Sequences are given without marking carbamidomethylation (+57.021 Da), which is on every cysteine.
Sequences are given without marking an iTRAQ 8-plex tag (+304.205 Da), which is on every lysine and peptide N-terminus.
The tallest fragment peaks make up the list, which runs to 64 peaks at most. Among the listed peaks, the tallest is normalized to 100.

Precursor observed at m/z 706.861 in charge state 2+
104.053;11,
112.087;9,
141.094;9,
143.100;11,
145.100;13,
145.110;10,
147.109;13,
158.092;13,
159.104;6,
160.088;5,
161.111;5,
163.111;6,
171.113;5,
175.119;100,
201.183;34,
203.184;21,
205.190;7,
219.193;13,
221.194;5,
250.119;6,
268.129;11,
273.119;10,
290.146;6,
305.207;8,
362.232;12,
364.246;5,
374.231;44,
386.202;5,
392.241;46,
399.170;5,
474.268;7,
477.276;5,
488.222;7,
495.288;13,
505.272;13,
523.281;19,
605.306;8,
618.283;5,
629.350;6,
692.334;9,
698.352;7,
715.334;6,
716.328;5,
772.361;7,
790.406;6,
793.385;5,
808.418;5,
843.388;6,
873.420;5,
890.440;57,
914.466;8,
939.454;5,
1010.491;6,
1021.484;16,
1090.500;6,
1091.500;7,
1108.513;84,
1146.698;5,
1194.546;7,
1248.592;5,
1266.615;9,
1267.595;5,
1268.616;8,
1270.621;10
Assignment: SMPTSMALDR
Estimated probability: 99%
Alternatives: n/a
Matched intensity: 46%
Bond coverage: 9 of 9
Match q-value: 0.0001
Source protein: Phosphoglucomutase-like protein 5 (PGM5, Q15124)
Location: 339-348
Measured neutral mass: 1411.707 Da
Order not shown by the fragments: none
Ion assignments:
ion	m/z
y1	175.12
y8	890.44
b1	392.24
b2	523.28
y9	1021.48
b2-H2O	505.27
y1-NH3	158.09
a2	495.29
imm M	104.05
y2-NH3	273.12
imm R-NH3	112.09
y6	692.33
y5	605.31
p-NH3++	698.35
y4	474.27
y2	290.15
b7	1010.49
b5-H2O	790.41
y8-NH3	873.42
b5	808.42
b6	939.45
y7	793.39
y3-NH3	386.20
a1	364.25

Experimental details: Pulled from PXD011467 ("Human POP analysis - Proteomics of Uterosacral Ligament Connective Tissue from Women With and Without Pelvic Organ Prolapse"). The biological source of the sample is Homo sapiens. Conditions of this sample: material: uterosacral ligament connective tissue. Digest: trypsin. The instrument used was Q Exactive.